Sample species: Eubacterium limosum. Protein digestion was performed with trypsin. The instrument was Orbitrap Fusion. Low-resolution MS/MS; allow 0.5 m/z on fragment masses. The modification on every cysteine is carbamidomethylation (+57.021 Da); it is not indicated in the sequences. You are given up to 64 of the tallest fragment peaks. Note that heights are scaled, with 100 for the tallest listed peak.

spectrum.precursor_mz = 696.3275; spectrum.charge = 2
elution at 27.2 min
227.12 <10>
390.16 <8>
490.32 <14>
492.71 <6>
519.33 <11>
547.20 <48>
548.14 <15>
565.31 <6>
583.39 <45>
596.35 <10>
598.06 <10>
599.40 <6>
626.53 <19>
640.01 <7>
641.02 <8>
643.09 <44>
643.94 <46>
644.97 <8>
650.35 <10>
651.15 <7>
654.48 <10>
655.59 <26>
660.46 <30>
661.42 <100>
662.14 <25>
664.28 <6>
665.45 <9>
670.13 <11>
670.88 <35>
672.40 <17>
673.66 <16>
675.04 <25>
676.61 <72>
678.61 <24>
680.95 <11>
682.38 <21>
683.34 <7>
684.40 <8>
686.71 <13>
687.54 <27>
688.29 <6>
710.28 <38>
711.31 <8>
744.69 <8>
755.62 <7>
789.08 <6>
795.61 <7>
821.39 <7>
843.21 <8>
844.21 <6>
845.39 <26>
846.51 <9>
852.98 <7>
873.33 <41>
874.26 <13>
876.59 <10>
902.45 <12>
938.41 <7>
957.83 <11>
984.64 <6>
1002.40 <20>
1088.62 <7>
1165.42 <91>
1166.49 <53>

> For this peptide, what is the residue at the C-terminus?
Arginine (R)

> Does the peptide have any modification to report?
The answer is no.

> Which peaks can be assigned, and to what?
227.12: b2, 390.16: b3, 490.32: y4, 492.71: y8-H2O++, 519.33: b4, 547.20: y5, 548.14: y5 isotope, 583.39: y9++, 640.01: y10++, 664.28: b5-H2O, 682.38: b5, 683.34: b5 isotope, 687.54: parent-H2O++, 710.28: y6, 711.31: y6 isotope, 845.39: b6, 846.51: b6 isotope, 873.33: y7, 874.26: y7 isotope, 902.45: b7, 1002.40: y8, 1088.62: b9, 1165.42: y9, 1166.49: y9 isotope

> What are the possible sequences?
IIYEYYGGEER
Chance of being right: 99%
Competing matches: n/a

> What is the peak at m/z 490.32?
The peak at m/z 490.32 is the ion y4, which here means the last 4 residues (GEER), charge 1+.